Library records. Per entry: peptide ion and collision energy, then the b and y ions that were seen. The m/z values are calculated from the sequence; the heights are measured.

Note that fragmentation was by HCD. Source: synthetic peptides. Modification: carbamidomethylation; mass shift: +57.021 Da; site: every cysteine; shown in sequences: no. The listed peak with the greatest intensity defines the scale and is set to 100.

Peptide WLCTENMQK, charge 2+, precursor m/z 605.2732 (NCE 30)
147.1128 7 y1+
275.1714 7 y2+
300.1707 21 b2+
406.2119 6 y3+
455.6915 4 y7++
460.2013 5 b3+
512.2335 1 y8++
520.2548 11 y4+
649.2974 9 y5+
750.3451 29 y6+
910.3757 100 y7+
935.3750 1 b7+
1023.4598 34 y8+

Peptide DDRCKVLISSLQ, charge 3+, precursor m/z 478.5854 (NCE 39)
147.0764 100 y1+
231.0612 1 b2+
260.1605 6 y2+
338.1476 3 b5++
387.1623 4 b3+
387.6818 11 b6++
444.2238 15 b7++
500.7658 4 b8++
544.2819 2 b9++
547.1929 6 b4+
587.7979 2 b10++
675.2879 11 b5+
774.3563 9 b6+
887.4404 10 b7+
1000.5244 2 b8+
1087.5564 1 b9+
1174.5885 3 b10+

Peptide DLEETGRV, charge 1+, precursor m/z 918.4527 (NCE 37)
229.1183 94 b2+
274.1874 8 y2+
331.2088 16 y3+
358.1609 58 b3+
432.2565 56 y4+
487.2035 20 b4+
561.2991 47 y5+
588.2512 10 b5+
690.3417 7 y6+
801.3737 23 b7+
803.4258 100 y7+

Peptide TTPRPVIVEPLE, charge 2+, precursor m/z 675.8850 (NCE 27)
148.0604 7 y1+
203.1026 8 b2+
261.1445 12 y2+
358.1973 89 y3+
383.2345 1 b7++
432.7687 5 b8++
456.2565 2 b4+
487.2399 7 y4+
497.2900 10 b9++
545.8164 12 b10++
553.3093 1 b5+
574.8373 5 y10++
586.3083 1 y5+
602.3585 2 b11++
652.3777 3 b6+
699.3923 1 y6+
765.4617 12 b7+
864.5302 19 b8+
895.5135 1 y8+
993.5728 100 b9+
1148.6674 6 y10+
1203.7096 4 b11+

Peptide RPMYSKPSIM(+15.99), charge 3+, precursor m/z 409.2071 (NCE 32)
166.0532 100 y1+
254.1611 31 b2+
279.1373 6 y2+
366.1693 3 y3+
382.1996 4 b6++
385.2016 59 b3+
463.2221 23 y4+
474.2420 4 b8++
548.2650 20 b4+
591.3171 8 y5+
635.2970 19 b5+
678.3491 9 y6+
763.3920 21 b6+

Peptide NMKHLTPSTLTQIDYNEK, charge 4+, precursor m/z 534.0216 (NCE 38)
147.1128 45 y1+
246.0907 7 b2+
276.1554 33 y2+
390.1983 41 y3+
455.2342 7 b8++
505.7580 21 b9++
511.2446 7 b4+
553.2617 62 y4+
562.3000 8 b10++
624.3286 22 b5+
668.2886 100 y5+
725.3763 54 b6+
781.3727 60 y6+
909.4611 14 b8+
1010.5088 18 b9+

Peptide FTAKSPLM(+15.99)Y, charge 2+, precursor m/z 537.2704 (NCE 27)
182.0812 33 y1+
249.1234 52 b2+
316.6738 8 b6++
320.1605 1 b3+
329.1166 48 y2+
373.2158 9 b7++
442.2006 3 y3+
446.7335 31 b8++
448.2554 6 b4+
463.7362 2 y8++
535.2875 13 b5+
539.2534 23 y4+
626.2854 17 y5+
632.3402 5 b6+
745.4243 83 b7+
754.3804 14 y6+
825.4175 100 y7+
892.4597 25 b8+
926.4652 37 y8+